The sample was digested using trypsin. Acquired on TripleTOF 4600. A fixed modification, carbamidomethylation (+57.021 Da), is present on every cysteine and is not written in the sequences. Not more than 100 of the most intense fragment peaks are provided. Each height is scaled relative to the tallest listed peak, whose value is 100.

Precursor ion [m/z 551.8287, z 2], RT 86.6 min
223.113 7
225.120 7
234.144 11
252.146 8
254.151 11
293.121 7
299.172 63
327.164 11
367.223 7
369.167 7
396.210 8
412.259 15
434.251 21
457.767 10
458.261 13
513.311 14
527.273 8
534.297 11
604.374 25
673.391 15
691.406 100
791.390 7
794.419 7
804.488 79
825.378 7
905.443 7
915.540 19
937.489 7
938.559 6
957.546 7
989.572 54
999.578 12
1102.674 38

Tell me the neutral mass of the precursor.
The neutral mass is 1101.643 Da, from (m/z − 1.00728) × 2.

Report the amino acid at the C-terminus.
K, that is, lysine.

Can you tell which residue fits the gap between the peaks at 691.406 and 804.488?
The distance between the peaks is 113.082, which fits the residue mass of leucine or isoleucine (L/I), 113.084.

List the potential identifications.
LGQLSGLSLSK (near certain)

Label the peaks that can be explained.
234.144 = y2; 299.172 = b3; 412.259 = b4; 457.767 = y9-18(2+); 458.261 = y9-17(2+); 604.374 = y6; 673.391 = y7-18; 691.406 = y7; 804.488 = y8; 989.572 = y10

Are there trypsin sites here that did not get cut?
None were missed.